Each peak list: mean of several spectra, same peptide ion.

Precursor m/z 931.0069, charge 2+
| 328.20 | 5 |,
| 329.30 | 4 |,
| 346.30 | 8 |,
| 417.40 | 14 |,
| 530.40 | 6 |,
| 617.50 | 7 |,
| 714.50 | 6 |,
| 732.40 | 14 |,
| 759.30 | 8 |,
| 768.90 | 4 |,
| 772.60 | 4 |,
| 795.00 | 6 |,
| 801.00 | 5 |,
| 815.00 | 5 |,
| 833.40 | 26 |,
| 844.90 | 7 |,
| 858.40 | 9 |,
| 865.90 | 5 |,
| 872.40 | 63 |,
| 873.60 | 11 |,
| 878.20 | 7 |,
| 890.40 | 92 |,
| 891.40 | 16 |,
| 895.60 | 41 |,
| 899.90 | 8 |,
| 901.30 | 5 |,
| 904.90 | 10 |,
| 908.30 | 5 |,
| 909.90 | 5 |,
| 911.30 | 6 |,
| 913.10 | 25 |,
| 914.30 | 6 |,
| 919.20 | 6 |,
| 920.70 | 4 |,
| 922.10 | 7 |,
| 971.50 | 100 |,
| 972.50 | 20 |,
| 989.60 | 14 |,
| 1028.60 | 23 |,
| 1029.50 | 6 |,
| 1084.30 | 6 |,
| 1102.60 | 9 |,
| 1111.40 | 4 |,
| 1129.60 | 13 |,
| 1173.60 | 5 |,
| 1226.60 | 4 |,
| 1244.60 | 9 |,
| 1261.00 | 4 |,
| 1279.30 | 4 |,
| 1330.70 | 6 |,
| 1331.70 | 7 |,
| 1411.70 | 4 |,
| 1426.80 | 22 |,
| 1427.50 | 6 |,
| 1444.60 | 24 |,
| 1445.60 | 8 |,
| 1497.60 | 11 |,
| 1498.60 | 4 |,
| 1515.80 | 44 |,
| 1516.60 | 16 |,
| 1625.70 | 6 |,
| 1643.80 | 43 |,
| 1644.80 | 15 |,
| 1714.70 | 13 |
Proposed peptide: IFQVAEALVGTDSLAQAK 0.99
Theoretical neutral mass: 1859.9993 Da | Order not fixed by the main ion series: I1-F2, Q3-E6, A17-K18
Interpreted peaks: 971.50 -> b(9), 890.40 -> y(9), 872.40 -> b(8), 1515.80 -> b(15), 1643.80 -> b(16), 833.40 -> y(8), 1444.60 -> b(14), 1028.60 -> b(10), 1426.80 -> b(14)-H2O, 891.40 -> y(9) isotope, 1644.80 -> b(16) isotope, 989.60 -> y(10), 417.40 -> y(4), 732.40 -> y(7), 1129.60 -> b(11), 873.60 -> b(8) isotope, 1244.60 -> b(12), 1102.60 -> y(11), 759.30 -> b(7), 1445.60 -> b(14) isotope, 346.30 -> y(3), 617.50 -> y(6), 1331.70 -> b(13), 922.10 -> precursor-H2O++, 1029.50 -> b(10) isotope, 1625.70 -> b(16)-H2O, 530.40 -> y(5), 801.00 -> y(16)++, 1173.60 -> y(12), 328.20 -> y(3)-H2O, 1226.60 -> b(12)-H2O

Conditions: Sample species: Schizosaccharomyces pombe. Peptide fragmentation: CID. Fragment masses are of low resolution, good to about 0.5 m/z.